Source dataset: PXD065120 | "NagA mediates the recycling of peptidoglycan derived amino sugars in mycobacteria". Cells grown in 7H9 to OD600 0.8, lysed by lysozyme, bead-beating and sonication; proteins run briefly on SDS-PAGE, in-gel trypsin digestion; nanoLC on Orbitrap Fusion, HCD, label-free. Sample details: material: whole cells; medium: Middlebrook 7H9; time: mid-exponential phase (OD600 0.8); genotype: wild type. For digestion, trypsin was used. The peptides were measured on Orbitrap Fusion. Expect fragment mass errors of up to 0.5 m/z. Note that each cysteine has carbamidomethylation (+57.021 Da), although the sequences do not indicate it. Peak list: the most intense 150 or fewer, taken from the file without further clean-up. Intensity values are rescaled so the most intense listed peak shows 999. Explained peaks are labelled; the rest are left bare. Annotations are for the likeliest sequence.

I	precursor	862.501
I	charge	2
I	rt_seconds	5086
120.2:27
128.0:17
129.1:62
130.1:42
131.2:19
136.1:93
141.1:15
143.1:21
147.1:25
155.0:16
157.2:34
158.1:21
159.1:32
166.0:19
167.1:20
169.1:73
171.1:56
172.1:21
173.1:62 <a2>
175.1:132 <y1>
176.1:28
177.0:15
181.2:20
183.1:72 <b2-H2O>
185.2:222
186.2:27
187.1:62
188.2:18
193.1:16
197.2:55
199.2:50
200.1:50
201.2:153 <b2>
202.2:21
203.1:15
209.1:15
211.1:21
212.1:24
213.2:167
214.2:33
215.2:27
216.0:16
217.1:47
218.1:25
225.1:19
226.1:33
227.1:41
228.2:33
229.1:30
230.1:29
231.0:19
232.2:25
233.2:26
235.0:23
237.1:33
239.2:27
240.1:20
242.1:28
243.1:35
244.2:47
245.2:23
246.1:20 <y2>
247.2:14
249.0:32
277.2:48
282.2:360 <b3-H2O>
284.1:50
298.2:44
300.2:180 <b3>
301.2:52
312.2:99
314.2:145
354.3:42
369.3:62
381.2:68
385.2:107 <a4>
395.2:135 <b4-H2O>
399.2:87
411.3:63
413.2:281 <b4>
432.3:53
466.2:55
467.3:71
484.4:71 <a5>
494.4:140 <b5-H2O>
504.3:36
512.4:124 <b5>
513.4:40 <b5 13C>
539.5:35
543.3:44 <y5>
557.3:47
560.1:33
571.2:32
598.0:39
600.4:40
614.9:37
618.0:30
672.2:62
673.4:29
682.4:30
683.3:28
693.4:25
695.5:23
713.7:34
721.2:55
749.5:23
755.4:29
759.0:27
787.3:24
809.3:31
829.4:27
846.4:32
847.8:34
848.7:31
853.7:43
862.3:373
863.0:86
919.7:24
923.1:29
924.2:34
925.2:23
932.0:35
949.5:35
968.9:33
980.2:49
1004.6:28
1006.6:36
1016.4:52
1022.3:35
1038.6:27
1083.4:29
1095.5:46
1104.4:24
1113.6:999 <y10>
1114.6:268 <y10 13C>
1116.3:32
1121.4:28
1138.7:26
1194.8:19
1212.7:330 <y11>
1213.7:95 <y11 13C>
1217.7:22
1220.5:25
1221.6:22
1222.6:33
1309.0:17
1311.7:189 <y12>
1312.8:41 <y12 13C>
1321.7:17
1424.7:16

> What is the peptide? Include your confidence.
VTVLVVPTNEELAIAR - 0.99

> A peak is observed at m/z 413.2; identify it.
m/z 413.2 is b4: the first 4 residues (VTVL), charge 1+.

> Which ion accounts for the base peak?
That's y10 at m/z 1113.6, in other words the last 10 residues (PTNEELAIAR), charge 1+.

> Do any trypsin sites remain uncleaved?
No.